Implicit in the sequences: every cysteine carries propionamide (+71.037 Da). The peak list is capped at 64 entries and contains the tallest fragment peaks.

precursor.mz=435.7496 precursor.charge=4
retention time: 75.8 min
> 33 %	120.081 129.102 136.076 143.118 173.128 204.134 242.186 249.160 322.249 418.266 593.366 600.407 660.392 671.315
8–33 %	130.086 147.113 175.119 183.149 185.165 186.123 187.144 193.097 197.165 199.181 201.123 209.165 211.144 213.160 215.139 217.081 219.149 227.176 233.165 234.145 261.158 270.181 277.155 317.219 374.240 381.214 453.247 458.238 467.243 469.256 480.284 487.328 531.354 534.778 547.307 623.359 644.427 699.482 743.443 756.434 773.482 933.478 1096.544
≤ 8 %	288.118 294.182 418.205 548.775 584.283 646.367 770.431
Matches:
* RKDFVSEAYLITLGK [50%]
* RKDFVSEAYLLTLGK [50%]
Neutral mass: 1738.969 Da
Fragment annotation for the leading candidate:
y1 147.113
y2 204.134
y3 317.219
y4 418.266
y5 531.354
b5 646.367
b8 933.478
b8²⁺ 467.243
b9 1096.544
b9²⁺ 548.775
y1-H2O 129.102
y1-NH3 130.086
y2-H2O 186.123
y4-NH3²⁺ 201.123
b8-H2O²⁺ 458.238
internal SEA 288.118
immonium F 120.081
immonium Y 136.076

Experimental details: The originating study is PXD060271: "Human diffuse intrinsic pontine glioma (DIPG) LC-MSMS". The analysed material came from Homo sapiens. Peptides were generated by digestion with trypsin. The peptide ions were fragmented by HCD; the mass spectrometer was Q Exactive HF.